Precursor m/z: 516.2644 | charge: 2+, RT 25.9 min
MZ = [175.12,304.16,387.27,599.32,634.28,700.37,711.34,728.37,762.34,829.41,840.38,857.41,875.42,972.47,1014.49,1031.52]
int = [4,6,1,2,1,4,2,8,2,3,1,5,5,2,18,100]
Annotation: y1+ +R at 175.12 | y2+ +E at 304.16 | y5+ +SNE at 634.28 | y6+ +Q at 762.34 | y7+ +L at 875.42 | b5+ at 599.32 | b6+ +E at 728.37 | b7+ +E at 857.41 | b6-NH3+ at 711.34 | b7-NH3+ at 840.38 | a6+ at 700.37 | a7+ at 829.41 | p+ at 1031.52
Sequence: RLQSNEER, probability 0.99
Elemental formula: C40H70N16O16; Calculated monoisotopic mass: 1030.5156 Da; Precursor mass error: -1.3 ppm; Backbone bonds with an ion: 6 of 7; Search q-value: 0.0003; Neutral mass: 1030.514 Da; Order not shown by the fragments: S4-N5

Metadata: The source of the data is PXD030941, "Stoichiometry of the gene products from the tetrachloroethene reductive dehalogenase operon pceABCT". Enzymatic digestion was performed using trypsin. MS instrument: Orbitrap Exploris 480.